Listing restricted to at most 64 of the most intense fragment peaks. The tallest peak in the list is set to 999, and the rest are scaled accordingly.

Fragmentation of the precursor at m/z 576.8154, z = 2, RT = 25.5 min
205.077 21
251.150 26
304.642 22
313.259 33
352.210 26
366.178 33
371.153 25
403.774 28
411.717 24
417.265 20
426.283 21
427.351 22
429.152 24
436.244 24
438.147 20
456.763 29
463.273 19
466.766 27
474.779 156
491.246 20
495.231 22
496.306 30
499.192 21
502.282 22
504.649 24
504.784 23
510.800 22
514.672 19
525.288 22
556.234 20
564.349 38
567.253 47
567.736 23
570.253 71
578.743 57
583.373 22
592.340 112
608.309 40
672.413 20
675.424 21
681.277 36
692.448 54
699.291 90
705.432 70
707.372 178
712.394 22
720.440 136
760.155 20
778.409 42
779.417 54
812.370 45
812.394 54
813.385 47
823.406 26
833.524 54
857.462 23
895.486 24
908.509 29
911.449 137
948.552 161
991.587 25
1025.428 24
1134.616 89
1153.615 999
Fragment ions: 570.25 -> y5 | 699.29 -> y6 +E | 812.37 -> y7 +I | 911.45 -> y8 +V | 720.44 -> b6 | 833.52 -> b7 +L | 417.27 -> b7++ | 948.55 -> b8 +D | 474.78 -> b8++ | 681.28 -> y6-H2O | 352.21 -> b6-NH3++ | 313.26 -> a3 | 692.45 -> a6 | 366.18 -> int. HLD
Best candidate: KIVIEHLDAD, secure
PTMs: none | Molecular formula: C51H85N13O17 | Share of listed intensity explained: 28% | Bonds covered: 7 of 9 | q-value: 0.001 | Protein match: Acyl carrier protein (acpP, B8GVP4) | Location: 10-19 | Cleavage: one end was not made by the enzyme | Residues whose order the peaks leave open: K1-I2, A9-D10

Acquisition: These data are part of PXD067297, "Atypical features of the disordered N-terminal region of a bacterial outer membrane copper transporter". Derived from Caulobacter vibrioides NA1000. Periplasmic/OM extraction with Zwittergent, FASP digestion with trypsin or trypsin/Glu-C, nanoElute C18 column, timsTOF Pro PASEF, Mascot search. The sample: strain: NA1000; medium: PYE. The peptides result from digestion with trypsin. The instrument in this experiment was timsTOF Pro.